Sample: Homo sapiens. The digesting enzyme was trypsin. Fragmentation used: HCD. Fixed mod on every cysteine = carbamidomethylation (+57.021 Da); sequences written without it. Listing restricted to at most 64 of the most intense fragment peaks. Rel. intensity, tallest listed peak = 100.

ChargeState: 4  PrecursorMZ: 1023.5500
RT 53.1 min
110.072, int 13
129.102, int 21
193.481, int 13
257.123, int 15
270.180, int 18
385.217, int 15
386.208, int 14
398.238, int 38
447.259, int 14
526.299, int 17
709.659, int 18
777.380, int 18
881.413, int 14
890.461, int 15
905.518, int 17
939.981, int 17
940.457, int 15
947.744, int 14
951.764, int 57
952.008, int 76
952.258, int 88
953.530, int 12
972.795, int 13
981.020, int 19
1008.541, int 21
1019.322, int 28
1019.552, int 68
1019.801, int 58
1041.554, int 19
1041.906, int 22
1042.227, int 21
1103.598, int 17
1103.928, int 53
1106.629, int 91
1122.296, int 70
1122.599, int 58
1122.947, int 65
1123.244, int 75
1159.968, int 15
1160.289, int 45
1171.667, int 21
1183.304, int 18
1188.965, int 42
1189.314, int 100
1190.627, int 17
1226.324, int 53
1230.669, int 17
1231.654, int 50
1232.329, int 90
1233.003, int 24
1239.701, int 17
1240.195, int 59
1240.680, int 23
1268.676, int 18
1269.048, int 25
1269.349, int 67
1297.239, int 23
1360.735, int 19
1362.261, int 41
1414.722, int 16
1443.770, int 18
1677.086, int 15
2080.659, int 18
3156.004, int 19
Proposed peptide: LGVQQSLGWVHYMIHEPEPHILLFRRPLPKDQQ[Deamidated]K
Match probability: 0.35
Lower-ranked matches: LGVQQSLGWVHYMIHEPEPHILLFRRPLPKDQ[Deamidated]QK (0.30); LGVQQSLGWVHYMIHEPEPHILLFRRPLPKDQQK picked at isotope +1 (0.20); other (0.15)
Protein match: Cyclin-dependent kinases regulatory subunit 2 (CKS2, P33552)
Organism: Homo sapiens
Annotation for the leading candidate: 1189.314 [y29³⁺], 1240.195 [y20²⁺], 1122.599 [y27³⁺], 1103.928 [y26³⁺ iso1], 1231.654 [y20-NH3²⁺], 1160.289 [y28³⁺], 1362.261 [y22²⁺], 398.238 [b4], 1171.667 [y19²⁺], 1008.541 [y24³⁺], 129.102 [y1-H2O], 1041.554 [y25³⁺], 981.020 [y32⁴⁺], 270.180 [b3], 1443.770 [y23²⁺], 939.981 [b16²⁺], 1103.598 [y26³⁺], 526.299 [b5], 110.072 [imm(H)]